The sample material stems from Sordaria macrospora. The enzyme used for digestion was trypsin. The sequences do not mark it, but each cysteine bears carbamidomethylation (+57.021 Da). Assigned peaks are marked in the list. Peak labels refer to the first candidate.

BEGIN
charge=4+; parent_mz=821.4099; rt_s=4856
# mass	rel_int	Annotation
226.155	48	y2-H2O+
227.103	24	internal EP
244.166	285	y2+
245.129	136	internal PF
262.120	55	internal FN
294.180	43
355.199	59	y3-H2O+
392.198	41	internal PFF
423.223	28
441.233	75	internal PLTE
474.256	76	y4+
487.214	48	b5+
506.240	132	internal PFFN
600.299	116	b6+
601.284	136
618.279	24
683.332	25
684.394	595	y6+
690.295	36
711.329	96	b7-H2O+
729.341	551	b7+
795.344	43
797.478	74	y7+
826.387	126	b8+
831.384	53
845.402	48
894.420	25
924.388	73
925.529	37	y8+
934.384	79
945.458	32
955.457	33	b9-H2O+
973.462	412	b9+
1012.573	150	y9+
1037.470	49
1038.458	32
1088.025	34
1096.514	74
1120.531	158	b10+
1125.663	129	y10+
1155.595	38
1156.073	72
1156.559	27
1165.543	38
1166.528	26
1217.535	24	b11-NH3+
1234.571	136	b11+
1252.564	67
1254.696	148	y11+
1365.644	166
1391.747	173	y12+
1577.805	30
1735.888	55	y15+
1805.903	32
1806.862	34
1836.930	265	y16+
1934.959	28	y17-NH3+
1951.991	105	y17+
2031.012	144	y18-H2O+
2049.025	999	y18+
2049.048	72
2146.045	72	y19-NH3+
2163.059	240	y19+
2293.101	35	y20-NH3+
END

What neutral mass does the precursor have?
By the relation M = (m/z − 1.00728) × 4, M is 3281.610 Da.

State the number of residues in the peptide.
Residues: 29.

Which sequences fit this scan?
GAKDDLEPFFNPDTGTWHEISQLPLTEPK (probable, 90%)

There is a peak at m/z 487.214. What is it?
Assignment for m/z 487.214: b5+, i.e. the first 5 residues (GAKDD), charge 1+.

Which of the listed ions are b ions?
b5, b6, b7, b8, b9, b10 and b11.

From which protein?
Uncharacterized protein (SMACR_09579, A0A8S8ZAD9), residues 56 to 84; it is shared, with other genes numbering 1.